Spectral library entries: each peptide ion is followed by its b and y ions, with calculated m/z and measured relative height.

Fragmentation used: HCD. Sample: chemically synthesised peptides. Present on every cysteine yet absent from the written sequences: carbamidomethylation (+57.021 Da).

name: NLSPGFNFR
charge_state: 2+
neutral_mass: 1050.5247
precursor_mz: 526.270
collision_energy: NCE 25
m/z (Th)|int [%]|label
175.119|1|y1
228.134|98|b2
315.166|28|b3
369.190|39|y6(2+)
412.706|29|y7(2+)
436.230|2|y3
583.299|2|y4
640.320|7|y5
737.373|100|y6
824.405|63|y7
//

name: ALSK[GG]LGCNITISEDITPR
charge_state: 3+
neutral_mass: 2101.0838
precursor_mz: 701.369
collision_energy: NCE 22
m/z (Th)|int [%]|label
175.119|1|y1
185.128|14|b2
272.172|16|y2
365.690|1|y6(2+)
373.219|20|y3
409.206|5|y7(2+)
465.748|10|y8(2+)
479.742|7|b8(2+)
486.303|12|y4
514.298|6|b4
516.272|7|y9(2+)
536.284|19|b9(2+)
572.814|7|y10(2+)
586.808|24|b10(2+)
601.330|29|y5
627.382|17|b5
629.836|4|y11(2+)
643.350|10|b11(2+)
684.404|4|b6
686.866|6|b12(2+)
709.851|2|y12(2+)
730.373|28|y6
738.362|3|y13(2+)
751.388|2|b13(2+)
794.904|6|y14(2+)
808.901|8|b14(2+)
817.405|100|y7
844.435|5|b7
865.443|2|b15(2+)
915.973|7|y15(2+)
930.489|44|y8
958.477|12|b8
959.489|33|y16(2+)
1031.537|56|y9
1071.562|13|b9
1144.621|2|y10
1172.609|11|b10
1285.693|4|b11
//

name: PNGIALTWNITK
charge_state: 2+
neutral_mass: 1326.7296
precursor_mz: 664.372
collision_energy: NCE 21
m/z (Th)|int [%]|label
147.113|18|y1
212.103|34|b2
248.160|20|y2
269.124|27|b3
382.208|43|b4
453.246|20|b5
566.330|20|b6
661.367|20|y5
667.377|7|b7
762.414|49|y6
875.499|36|y7
946.536|100|y8
1080.584|6|b10
1116.641|40|y10
1230.684|8|y11
//

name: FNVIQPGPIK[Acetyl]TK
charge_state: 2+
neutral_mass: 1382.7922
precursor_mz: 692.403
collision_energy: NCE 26
m/z (Th)|int [%]|label
248.160|3|y2
262.119|37|b2
361.187|49|b3
418.266|4|y3
455.771|2|y8(2+)
474.271|12|b4
602.330|9|b5
628.403|2|y5
685.424|5|y6
782.477|100|y7
910.536|15|y8
1023.620|21|y9
1122.688|5|y10
1136.646|1|b10
//

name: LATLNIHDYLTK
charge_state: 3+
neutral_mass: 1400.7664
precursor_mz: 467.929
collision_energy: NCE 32
m/z (Th)|int [%]|label
147.113|46|y1
185.128|70|b2
248.160|62|y2
286.176|7|b3
361.245|12|y3
388.701|22|y6(2+)
445.243|15|y7(2+)
502.264|56|y8(2+)
513.303|5|b5
524.308|35|y4
558.806|47|y9(2+)
609.330|58|y10(2+)
639.335|40|y5
644.848|36|y11(2+)
776.394|100|y6
889.478|31|y7
1003.521|54|y8
1041.536|5|b9
1116.605|10|y9
//

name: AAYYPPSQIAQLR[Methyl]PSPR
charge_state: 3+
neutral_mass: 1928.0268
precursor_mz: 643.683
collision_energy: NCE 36
m/z (Th)|int [%]|label
143.081|2|b2
175.119|2|y1
272.172|1|y2
306.145|16|b3
456.257|6|y4
469.780|1|y8(2+)
526.322|3|y9(2+)
590.352|4|y10(2+)
633.867|10|y11(2+)
682.394|45|y12(2+)
730.920|100|y13(2+)
812.452|12|y14(2+)
893.984|3|y15(2+)
//

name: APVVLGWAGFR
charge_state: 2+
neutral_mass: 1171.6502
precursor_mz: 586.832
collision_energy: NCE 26
m/z (Th)|int [%]|label
169.097|32|b2
175.119|3|y1
268.166|53|b3
322.187|2|y2
367.234|55|b4
379.209|11|y3
403.719|2|y7(2+)
450.246|13|y4
453.253|1|y8(2+)
480.318|34|b5
502.787|3|y9(2+)
537.340|8|b6
551.314|45|y10(2+)
636.325|19|y5
693.347|100|y6
723.419|3|b7
794.456|3|b8
806.431|66|y7
905.499|42|y8
1004.568|18|y9
//

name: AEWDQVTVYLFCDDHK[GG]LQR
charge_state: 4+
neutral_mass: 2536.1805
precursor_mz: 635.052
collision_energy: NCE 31
m/z (Th)|int [%]|label
175.119|8|y1
201.087|20|b2
303.178|4|y2
387.166|3|b3
416.262|6|y3
455.746|3|y6(2+)
482.570|3|y10(3+)
502.193|5|b4
513.260|3|y7(2+)
593.275|24|y8(2+)
630.252|16|b5
658.399|6|y4
666.809|87|y9(2+)
723.351|67|y10(2+)
729.320|10|b6
795.458|7|y5
804.883|100|y11(2+)
854.417|36|y12(2+)
904.941|31|y13(2+)
910.485|6|y6
954.475|9|y14(2+)
1018.505|3|y15(2+)
1025.512|9|y7
1076.018|3|y16(2+)
1092.500|2|b9
1185.543|7|y8
1332.611|5|y9
//

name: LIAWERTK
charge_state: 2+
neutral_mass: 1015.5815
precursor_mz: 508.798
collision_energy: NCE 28
m/z (Th)|int [%]|label
147.113|5|y1
227.175|25|b2
298.213|6|b3
360.195|3|y5(2+)
395.714|25|y6(2+)
404.262|3|y3
452.256|13|y7(2+)
533.304|10|y4
719.383|25|y5
790.421|100|y6
870.483|1|b7
903.505|7|y7
//

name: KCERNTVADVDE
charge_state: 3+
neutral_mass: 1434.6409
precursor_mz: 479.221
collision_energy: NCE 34
m/z (Th)|int [%]|label
148.060|63|y1
263.087|23|y2
289.133|1|b2
395.187|7|b6(2+)
444.721|18|b7(2+)
480.240|14|b8(2+)
537.753|100|b9(2+)
587.288|9|b10(2+)
644.801|12|b11(2+)
789.367|1|b6
888.436|2|b7
959.473|2|b8
1074.500|7|b9
//

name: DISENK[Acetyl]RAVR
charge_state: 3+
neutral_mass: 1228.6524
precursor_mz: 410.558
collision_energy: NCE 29
m/z (Th)|int [%]|label
175.119|5|y1
229.118|2|b2
345.224|2|y3
393.241|6|y6(2+)
457.762|6|y7(2+)
501.278|100|y8(2+)
//